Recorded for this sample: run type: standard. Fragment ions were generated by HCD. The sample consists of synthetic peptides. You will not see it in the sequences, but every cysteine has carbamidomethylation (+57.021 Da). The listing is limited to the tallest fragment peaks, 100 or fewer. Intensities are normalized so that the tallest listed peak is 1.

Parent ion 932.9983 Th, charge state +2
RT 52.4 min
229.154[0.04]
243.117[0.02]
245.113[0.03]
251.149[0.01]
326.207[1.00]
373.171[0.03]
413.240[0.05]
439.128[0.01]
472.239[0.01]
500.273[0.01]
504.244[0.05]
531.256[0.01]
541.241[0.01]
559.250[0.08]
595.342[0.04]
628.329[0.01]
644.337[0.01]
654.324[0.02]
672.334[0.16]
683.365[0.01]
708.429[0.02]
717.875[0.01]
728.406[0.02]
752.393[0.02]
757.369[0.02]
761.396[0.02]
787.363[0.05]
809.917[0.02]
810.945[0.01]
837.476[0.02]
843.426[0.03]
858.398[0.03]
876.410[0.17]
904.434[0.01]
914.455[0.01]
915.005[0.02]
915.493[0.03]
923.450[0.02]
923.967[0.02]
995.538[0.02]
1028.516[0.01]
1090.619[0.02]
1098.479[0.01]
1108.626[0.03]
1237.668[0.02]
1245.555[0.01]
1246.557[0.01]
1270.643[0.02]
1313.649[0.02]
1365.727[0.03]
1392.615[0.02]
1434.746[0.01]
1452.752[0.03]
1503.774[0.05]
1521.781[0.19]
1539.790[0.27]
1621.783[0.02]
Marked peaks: y2+ at 229.154 | y3+ at 326.207 | y4+ at 413.240 | int(TIEQ) at 472.239 | y5+ at 500.273 | b6+ at 595.342 | y6+ at 628.329 | b7+ at 708.429 | y7+ at 757.369 | b8+ at 837.476 | b10+ at 995.538 | y10+ at 1028.516 | b11-H2O+ at 1090.619 | b11+ at 1108.626 | b12+ at 1237.668 | y12+ at 1270.643 | b13+ at 1365.727 | b14-H2O+ at 1434.746 | b14+ at 1452.752 | b15-H2O+ at 1521.781 | b15+ at 1539.790
Putative peptide: TPSPLVLEGTIEQSSPPL, 99%
Mods: none; Chemical formula: C83H137N19O29; Bonds covered: 10 of 17